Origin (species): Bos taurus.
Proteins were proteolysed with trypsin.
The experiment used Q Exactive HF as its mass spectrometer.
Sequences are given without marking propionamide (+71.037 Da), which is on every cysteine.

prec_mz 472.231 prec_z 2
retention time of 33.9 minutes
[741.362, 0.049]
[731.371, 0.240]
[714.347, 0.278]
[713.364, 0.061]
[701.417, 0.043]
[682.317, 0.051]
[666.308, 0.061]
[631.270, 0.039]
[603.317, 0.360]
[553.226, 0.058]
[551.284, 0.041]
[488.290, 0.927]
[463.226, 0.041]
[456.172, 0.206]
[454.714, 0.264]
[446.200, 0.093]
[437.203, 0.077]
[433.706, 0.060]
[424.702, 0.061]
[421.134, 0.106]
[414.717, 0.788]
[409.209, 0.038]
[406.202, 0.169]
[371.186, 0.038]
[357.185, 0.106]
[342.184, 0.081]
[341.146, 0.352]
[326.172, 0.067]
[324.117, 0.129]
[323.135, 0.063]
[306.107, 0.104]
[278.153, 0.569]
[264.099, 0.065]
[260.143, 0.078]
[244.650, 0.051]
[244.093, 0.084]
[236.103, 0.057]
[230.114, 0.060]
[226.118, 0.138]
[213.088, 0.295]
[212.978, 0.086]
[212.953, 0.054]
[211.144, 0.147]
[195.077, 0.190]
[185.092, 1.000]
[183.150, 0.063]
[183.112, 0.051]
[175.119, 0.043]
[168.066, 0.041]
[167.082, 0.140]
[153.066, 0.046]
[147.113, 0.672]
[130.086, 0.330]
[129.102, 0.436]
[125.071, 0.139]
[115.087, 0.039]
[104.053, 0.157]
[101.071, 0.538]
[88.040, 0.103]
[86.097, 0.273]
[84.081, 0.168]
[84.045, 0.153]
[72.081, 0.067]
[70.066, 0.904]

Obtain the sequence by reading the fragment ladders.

The precursor ion (m/z 472.231, charge 2+) has a neutral mass of 942.447 Da.

In the y series, reading runs from the C-terminus and begins at water plus a proton (19.018):
y1 147.113: +128.095 = K
y2 278.153: +131.040 = M
y4 488.290: +210.137 = a gap (could be L/I + P, in either order)
y5 603.317: +115.027 = D
y6 731.371: +128.054 = Q
What is left from the last y ion to MH+: 212.08 = a gap (could be D + P, in either order)

b series, N-terminal end first, starting from the mass of a proton (1.007):
b2 213.088: +212.081 = a gap (could be D + P, in either order)
b3 341.146: +128.058 = Q
b4 456.172: +115.026 = D
b5 553.226: +97.054 = P
b6 666.308: +113.082 = L/I
From the end of the b ladder to the whole peptide (MH+, less water): 259.14 = a gap (could be K + M, in either order)

Putting the steps together: (212.081 Da)QDPLMK. This is not a full sequence. I and L are not distinguished.

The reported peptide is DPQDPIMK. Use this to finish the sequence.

- DP: calculated 212.080, observed 212.081
Its calculated mass is 942.448 Da, and the precursor gives 942.447.

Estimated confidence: firm, 99%
Ions assigned: y1+ = 147.113, y2+ = 278.153, y4+ = 488.290, y4++ = 244.650, y5+ = 603.317, y6+ = 731.371, y7++ = 414.717, b2+ = 213.088, b3+ = 341.146, b4+ = 456.172, b5+ = 553.226, b6+ = 666.308, y1-H2O+ = 129.102, y1-NH3+ = 130.086, y2-H2O+ = 260.143, y6-H2O+ = 713.364, y6-NH3+ = 714.347, y6-H2O++ = 357.185, y7-NH3++ = 406.202, b2-H2O+ = 195.077, b3-H2O+ = 323.135, b3-NH3+ = 324.117, a1+ = 88.040, a2+ = 185.092, parent-H2O++ = 463.226, internal PI-CO = 183.150, internal PI = 211.144, internal PQ = 226.118, internal QD = 244.093, internal DPI = 326.172, internal PIM = 342.184, internal PQDPI = 551.284, imm. P = 70.066, imm. Q-NH3 = 84.045, imm. K-NH3 = 84.081, imm. L/I = 86.097, imm. Q = 101.071, imm. M = 104.053